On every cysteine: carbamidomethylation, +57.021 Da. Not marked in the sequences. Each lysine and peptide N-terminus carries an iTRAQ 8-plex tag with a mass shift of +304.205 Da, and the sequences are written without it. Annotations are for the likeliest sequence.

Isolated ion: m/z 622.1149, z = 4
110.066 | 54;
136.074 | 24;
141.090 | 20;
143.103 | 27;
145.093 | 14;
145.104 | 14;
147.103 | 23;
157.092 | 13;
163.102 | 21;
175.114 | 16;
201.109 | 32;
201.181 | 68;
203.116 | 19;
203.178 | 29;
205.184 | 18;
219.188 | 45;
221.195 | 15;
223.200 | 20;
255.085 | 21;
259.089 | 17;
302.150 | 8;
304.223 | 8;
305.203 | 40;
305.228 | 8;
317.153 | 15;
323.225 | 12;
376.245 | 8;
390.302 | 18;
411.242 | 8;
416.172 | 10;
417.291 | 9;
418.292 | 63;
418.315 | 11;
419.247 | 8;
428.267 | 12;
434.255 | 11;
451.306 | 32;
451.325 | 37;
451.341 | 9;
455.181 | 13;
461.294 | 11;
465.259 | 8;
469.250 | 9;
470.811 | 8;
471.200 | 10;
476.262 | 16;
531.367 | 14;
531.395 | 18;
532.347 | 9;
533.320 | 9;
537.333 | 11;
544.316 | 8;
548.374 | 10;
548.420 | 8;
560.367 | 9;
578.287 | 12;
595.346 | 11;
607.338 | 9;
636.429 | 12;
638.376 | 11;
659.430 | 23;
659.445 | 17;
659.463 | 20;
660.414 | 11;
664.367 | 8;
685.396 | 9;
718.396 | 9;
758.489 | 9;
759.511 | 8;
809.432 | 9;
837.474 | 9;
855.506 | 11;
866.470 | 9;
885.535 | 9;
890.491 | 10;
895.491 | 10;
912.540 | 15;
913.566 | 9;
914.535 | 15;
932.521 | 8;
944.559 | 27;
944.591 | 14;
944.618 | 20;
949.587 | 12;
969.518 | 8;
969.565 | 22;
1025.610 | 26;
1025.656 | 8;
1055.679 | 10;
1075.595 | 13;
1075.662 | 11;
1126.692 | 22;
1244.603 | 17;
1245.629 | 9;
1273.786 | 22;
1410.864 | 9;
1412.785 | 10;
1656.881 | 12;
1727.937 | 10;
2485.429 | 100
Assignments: 451.325: y1 +K | 1055.679: y4 +DGK | 1126.692: y5 +A | 376.245: y5^3 | 1273.786: y6 +F | 1656.881: y9 +DMH | 1727.937: y10 +A | 418.292: b1 +I | 659.445: b3 +LQ | 944.559: b6 +VAD | 1075.595: b7 +M | 969.518: y12-NH3^2 | 1412.785: b10-H2O | 390.302: a1 | 2485.429: parent
Likeliest peptide: ILQVADMHFADGKK
Certainty: near certain, 99%
Formula: C91[13C]21H185N28[15N]3O29S
Mass error: +0.6 ppm
Intensity explained: 23%
Bonds covered: 10 of 13
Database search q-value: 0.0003
Observed mass: 2484.430 Da
Stretches of unproven order: L2-Q3, D11-K13

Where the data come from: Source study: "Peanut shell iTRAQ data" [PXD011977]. Biological source: Arachis hypogaea. Sample conditions: run type: fraction series; material: shell; extract: high-pH reversed-phase peptide fraction; itraq channels: mixed treatment conditions. Cleavage enzyme: trypsin. Tandem mass spectra were obtained on TripleTOF 5600.